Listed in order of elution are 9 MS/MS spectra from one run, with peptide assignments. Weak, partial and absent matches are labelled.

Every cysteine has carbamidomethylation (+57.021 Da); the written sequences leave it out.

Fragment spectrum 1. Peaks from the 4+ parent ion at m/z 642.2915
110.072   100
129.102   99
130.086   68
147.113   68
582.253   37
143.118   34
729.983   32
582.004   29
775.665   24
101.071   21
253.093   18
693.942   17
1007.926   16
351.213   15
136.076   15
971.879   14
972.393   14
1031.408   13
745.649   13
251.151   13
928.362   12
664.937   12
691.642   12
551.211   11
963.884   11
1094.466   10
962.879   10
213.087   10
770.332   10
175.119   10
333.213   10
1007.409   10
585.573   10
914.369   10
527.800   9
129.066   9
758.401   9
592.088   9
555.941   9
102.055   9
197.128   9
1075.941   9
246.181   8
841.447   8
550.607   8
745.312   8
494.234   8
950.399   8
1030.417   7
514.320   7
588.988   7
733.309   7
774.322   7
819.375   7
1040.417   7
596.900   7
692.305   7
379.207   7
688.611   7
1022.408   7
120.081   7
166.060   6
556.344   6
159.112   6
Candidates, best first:
  GALHDENTCNRYCRDEIESVK - highly likely
Matched intensity: 59%
What each peak is: 147.113: y(1), 246.181: y(2), 333.213: y(3), 691.642: y(16)+++, 1094.466: y(17)++, 729.983: y(17)+++, 775.665: y(18)+++, 582.004: y(18)++++, 129.066: b(2), 379.207: b(4), 494.234: b(5), 745.312: b(18)+++, 774.322: b(19)+++, 129.102: y(1)-H2O, 130.086: y(1)-NH3, 101.071: a(2), 351.213: a(4), 102.055: Imm-E, 110.072: Imm-H, 136.076: Imm-Y, 582.253: y(18)++++ M+1, 745.649: b(18)+++ M+1

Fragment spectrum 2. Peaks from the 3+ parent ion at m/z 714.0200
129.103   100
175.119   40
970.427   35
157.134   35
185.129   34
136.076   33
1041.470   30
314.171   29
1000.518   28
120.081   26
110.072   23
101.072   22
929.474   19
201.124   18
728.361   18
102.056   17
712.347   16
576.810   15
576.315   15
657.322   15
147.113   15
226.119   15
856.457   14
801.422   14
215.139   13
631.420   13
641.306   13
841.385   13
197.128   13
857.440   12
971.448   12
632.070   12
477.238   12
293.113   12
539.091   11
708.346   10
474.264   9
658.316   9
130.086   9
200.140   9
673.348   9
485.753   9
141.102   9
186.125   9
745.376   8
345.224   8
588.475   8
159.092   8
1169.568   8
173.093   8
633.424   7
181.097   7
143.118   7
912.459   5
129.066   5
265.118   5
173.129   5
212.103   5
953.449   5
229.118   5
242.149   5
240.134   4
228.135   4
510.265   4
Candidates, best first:
  RLEEEAKNKAEEAMATYR as its M+1 isotope - highly likely
Matched intensity: 32%
What each peak is: 175.119: y(1), 510.265: y(4), 641.306: y(5), 712.347: y(6), 841.385: y(7), 970.427: y(8), 1041.470: y(9), 1169.568: y(10), 657.322: b(5), 728.361: b(6), 856.457: b(7), 485.753: b(8)++, 477.238: b(8)-NH3++, 576.315: b(10)-H2O++, 576.810: b(10)-NH3++, 102.056: Imm-E, 136.076: Imm-Y

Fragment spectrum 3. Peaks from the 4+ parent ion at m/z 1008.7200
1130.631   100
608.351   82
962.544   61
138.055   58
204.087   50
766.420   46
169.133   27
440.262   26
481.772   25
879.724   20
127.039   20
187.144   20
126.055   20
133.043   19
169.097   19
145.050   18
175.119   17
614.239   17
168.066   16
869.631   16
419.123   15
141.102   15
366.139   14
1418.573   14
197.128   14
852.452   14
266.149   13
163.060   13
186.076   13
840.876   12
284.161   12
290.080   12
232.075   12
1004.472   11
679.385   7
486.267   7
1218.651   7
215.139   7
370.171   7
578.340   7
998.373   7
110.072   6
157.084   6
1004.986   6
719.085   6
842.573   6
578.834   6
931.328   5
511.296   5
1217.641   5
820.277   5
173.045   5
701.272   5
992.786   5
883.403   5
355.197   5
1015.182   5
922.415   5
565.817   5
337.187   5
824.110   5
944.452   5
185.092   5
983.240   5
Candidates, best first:
  TLCEEEEEGQGRPQQAVASPSN(+0.98)AEDTSPAPVSAPAPPAR - less likely
  TLCEEEEEGQGRPQQAVASPSNAEDTSPAPVSAPAPPAR as its M+1 isotope - less likely
  TLCEEEEEGQGRPQQ(+0.98)AVASPSNAEDTSPAPVSAPAPPAR - less likely
  TLCEEEEEGQGRPQ(+0.98)QAVASPSNAEDTSPAPVSAPAPPAR - less likely
What each peak is (first sequence): 175.119: y(1), 440.262: y(4), 511.296: y(5), 608.351: y(6), 679.385: y(7), 766.420: y(8), 962.544: y(10), 481.772: y(10)++, 1130.631: y(12), 565.817: y(12)++, 215.139: b(2), 1418.573: b(12), 197.128: b(2)-H2O, 701.272: b(12)-NH3++, 187.144: a(2), 1004.472: precursor-NH3++++, 141.102: int(PA-CO), 169.097: int(PA), 185.092: int(SP), 266.149: int(PAP), 284.161: int(PVS), 290.080: int(CE), 337.187: int(APAP), 355.197: int(VASP), 419.123: int(CEE), 133.043: Imm-C(cam)

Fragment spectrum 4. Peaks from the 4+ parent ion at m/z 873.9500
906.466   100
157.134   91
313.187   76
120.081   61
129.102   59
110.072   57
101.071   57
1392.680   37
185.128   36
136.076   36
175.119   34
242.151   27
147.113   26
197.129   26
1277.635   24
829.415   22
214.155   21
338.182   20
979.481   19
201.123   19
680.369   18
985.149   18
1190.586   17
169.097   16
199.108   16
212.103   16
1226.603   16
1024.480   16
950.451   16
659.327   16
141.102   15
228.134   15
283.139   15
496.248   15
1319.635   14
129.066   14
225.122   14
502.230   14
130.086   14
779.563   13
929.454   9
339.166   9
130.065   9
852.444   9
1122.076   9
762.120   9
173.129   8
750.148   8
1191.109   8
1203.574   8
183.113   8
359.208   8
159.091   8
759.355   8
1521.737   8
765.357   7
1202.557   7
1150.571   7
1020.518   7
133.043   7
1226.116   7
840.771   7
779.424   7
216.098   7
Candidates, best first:
  AIQINPAFADAHSNLASIHKDSGNIPEAIASYR as its M+1 isotope - highly likely
Matched intensity: 68%
What each peak is: 175.119: y(1), 338.182: y(2), 496.248: y(4), 680.369: y(6), 906.466: y(8), 1277.635: y(12), 1392.680: y(13), 829.415: y(15)++, 1122.076: y(21)++, 1190.586: y(22)++, 1226.116: y(23)++, 185.128: b(2), 313.187: b(3), 1319.635: b(13)-NH3, 852.444: b(17)-H2O++, 157.134: a(2), 141.102: int(PA-CO), 169.097: int(PA), 173.129: int(SI-CO), 183.113: int(SI-H2O), 201.123: int(SI), 212.103: int(NP), 214.155: int(IQ-CO), 228.134: int(IN), 242.151: int(IQ), 283.139: int(NPA), 502.230: int(PAFAD), 101.071: Imm-Q, 110.072: Imm-H, 120.081: Imm-F, 136.076: Imm-Y

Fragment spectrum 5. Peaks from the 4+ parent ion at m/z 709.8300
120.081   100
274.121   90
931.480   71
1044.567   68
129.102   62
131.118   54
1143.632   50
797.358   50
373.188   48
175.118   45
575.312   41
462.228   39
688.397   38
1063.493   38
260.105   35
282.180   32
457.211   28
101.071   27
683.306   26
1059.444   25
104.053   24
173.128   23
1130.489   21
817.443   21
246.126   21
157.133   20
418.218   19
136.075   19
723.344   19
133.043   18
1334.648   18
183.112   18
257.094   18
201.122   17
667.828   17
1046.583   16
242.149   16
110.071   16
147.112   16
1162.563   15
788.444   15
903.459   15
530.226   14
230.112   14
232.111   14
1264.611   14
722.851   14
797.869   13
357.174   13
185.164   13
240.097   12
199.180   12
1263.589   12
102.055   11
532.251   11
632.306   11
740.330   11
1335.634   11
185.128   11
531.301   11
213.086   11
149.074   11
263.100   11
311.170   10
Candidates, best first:
  NRDAPEGGFDAIMQATVCDEKIGWR - highly likely
Matched intensity: 37%
What each peak is: 175.118: y(1), 418.218: y(3), 531.301: y(4), 788.444: y(6), 903.459: y(7), 1063.493: y(8), 532.251: y(8)++, 1162.563: y(9), 632.306: y(10)++, 1334.648: y(11), 667.828: y(11)++, 457.211: b(4), 683.306: b(6), 740.330: b(7), 797.358: b(8), 1059.444: b(10), 530.226: b(10)++, 1130.489: b(11), 722.851: y(12)-H2O++, 723.344: y(12)-NH3++, 101.071: Imm-Q, 102.055: Imm-E, 104.053: Imm-M, 120.081: Imm-F, 133.043: Imm-C(cam)
Another precursor seems to contribute: LCVLNEILGTER, 2+, precursor 708.88. Ions: 274.121: b(2), 373.188: b(3), 462.228: y(4), 575.312: y(5), 688.397: y(6), 817.443: y(7), 931.480: y(8), 1044.567: y(9), 1143.632: y(10)

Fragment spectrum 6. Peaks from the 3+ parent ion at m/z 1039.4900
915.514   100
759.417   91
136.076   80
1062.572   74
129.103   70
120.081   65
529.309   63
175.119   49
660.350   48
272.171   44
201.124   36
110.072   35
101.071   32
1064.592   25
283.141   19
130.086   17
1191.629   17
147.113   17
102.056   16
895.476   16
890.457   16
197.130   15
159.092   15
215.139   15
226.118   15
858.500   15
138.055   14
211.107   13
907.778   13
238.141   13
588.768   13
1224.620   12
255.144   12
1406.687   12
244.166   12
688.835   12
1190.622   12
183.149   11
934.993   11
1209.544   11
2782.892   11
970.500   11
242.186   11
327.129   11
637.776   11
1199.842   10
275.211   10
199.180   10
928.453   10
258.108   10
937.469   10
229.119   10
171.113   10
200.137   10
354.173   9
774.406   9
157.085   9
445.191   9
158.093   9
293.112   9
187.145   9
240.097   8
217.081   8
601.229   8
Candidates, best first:
  (+42.01)-M(+15.99)LSELKDEYDDLAESEQFGVVMGTVPR - highly likely
Matched intensity: 59%
What each peak is: 175.119: y(1), 272.171: y(2), 529.309: y(5), 660.350: y(6), 759.417: y(7), 858.500: y(8), 915.514: y(9), 1062.572: y(10), 1190.622: y(11), 1406.687: y(13), 158.093: y(1)-NH3, 255.144: y(2)-NH3, 197.130: int(VP), 201.124: int(LS), 217.081: int(SE), 229.119: int(DL), 240.097: int(EQ-H2O), 242.186: int(LK), 258.108: int(EQ), 293.112: int(EY), 101.071: Imm-Q, 102.056: Imm-E, 120.081: Imm-F, 136.076: Imm-Y

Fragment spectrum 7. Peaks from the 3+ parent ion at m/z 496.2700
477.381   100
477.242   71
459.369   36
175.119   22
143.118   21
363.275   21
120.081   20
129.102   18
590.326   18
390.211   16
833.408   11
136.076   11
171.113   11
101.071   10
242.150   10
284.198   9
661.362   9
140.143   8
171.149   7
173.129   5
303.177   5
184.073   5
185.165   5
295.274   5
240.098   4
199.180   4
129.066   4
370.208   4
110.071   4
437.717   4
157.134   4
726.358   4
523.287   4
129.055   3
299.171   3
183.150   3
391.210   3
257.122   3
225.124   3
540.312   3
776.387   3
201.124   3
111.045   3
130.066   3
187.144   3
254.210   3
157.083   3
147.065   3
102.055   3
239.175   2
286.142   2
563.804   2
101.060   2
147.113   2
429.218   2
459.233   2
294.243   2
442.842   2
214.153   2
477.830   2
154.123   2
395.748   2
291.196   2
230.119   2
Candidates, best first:
  GLLQQIGDALSSQR as its M+1 isotope - highly likely
Matched intensity: 40%
What each peak is: 175.119: y(1), 303.177: y(2), 390.211: y(3), 477.242: y(4), 590.326: y(5), 661.362: y(6), 776.387: y(7), 833.408: y(8), 171.113: b(2), 284.198: b(3), 540.312: b(5), 459.233: y(4)-H2O, 230.119: y(4)-H2O++, 523.287: b(5)-NH3, 143.118: a(2), 286.142: int(IGD), 299.171: int(QIG), 370.208: int(LQQ), 101.071: Imm-Q

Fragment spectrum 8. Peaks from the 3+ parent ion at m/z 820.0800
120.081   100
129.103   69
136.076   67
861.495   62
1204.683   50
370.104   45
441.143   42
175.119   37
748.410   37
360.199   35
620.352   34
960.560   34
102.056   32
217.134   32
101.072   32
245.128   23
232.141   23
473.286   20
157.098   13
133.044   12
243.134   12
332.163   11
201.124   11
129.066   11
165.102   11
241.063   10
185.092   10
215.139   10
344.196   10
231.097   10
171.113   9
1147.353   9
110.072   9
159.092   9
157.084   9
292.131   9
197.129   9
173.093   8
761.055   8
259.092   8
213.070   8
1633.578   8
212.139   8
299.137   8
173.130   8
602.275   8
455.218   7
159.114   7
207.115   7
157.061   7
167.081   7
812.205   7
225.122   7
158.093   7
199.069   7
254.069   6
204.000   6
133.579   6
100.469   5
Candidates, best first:
  TAYQSNTVAACSPFVLQFLQGR - highly likely
Matched intensity: 62%
What each peak is: 175.119: y(1), 232.141: y(2), 360.199: y(3), 473.286: y(4), 620.352: y(5), 748.410: y(6), 861.495: y(7), 960.560: y(8), 1204.683: y(10), 173.093: b(2), 158.093: y(1)-NH3, 157.098: int(SP-CO), 167.081: int(SP-H2O), 171.113: int(VA), 173.130: int(TV-CO), 185.092: int(SP), 201.124: int(TV), 217.134: int(PF-CO), 245.128: int(PF), 292.131: int(YQ), 332.163: int(SPF), 344.196: int(PFV), 101.072: Imm-Q, 120.081: Imm-F, 133.044: Imm-C(cam), 136.076: Imm-Y

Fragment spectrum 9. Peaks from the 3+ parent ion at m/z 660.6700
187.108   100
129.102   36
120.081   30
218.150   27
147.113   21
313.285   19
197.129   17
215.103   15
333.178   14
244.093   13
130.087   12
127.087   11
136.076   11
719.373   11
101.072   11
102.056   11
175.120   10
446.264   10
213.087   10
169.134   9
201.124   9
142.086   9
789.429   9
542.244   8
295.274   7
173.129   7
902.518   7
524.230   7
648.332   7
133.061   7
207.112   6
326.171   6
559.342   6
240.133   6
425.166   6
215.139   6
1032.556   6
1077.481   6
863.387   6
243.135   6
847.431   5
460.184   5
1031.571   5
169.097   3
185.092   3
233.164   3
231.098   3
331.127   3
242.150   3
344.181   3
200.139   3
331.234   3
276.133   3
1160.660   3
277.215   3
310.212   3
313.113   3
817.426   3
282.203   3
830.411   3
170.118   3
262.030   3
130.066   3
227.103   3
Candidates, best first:
  DVDQSFQKELETLLDAK as its M+1 isotope - highly likely
Matched intensity: 66%
What each peak is: 147.113: y(1), 218.150: y(2), 333.178: y(3), 446.264: y(4), 559.342: y(5), 789.429: y(7), 902.518: y(8), 1031.571: y(9), 215.103: b(2), 1077.481: b(9), 129.102: y(1)-H2O, 130.087: y(1)-NH3, 200.139: y(2)-H2O, 201.124: y(2)-NH3, 187.108: a(2), 197.129: int(TL-H2O), 213.087: int(ET-H2O), 215.139: int(TL), 231.098: int(ET), 243.135: int(EL), 244.093: int(DQ), 276.133: int(FQ), 313.113: int(DQS-H2O), 326.171: int(LET-H2O), 331.127: int(DQS), 344.181: int(LET), 101.072: Imm-Q, 102.056: Imm-E, 120.081: Imm-F

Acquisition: This sample is of Homo sapiens origin. Sample conditions: material: peripheral blood mononuclear cells; treatment: inflammatory stimulation; extract: cytoplasmic protein fraction; method: Q Exactive, shotgun LC-MS/MS. The protease here was trypsin. How were the ions fragmented? By HCD.